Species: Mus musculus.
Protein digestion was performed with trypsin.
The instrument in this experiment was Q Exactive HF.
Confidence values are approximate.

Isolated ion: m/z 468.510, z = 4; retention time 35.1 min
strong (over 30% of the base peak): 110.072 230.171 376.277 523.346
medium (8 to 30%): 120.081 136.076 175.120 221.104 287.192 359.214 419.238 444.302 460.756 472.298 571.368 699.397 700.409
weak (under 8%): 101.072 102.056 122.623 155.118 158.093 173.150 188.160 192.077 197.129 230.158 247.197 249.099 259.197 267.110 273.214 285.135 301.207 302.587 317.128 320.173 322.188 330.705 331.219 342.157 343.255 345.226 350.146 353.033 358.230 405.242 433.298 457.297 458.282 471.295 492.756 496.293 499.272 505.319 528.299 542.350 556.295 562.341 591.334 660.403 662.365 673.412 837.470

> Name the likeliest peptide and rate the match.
{"[+229.1629]-EIVEHM[+15.9949]VQHFK[+229.1629]": "high"}

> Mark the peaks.
ion	m/z
imm. Q	101.072
imm. E	102.056
imm. H	110.072
imm. F	120.081
tag ion	230.171
internal EH-H2O	249.099
internal EH	267.110
internal HF	285.135
y3++	330.705
a1	331.219
b1	359.214
y1	376.277
b5++	419.238
a2	444.302
b2	472.298
b6++	492.756
y2	523.346
b3	571.368
y3	660.403
b4	700.409
b5	837.470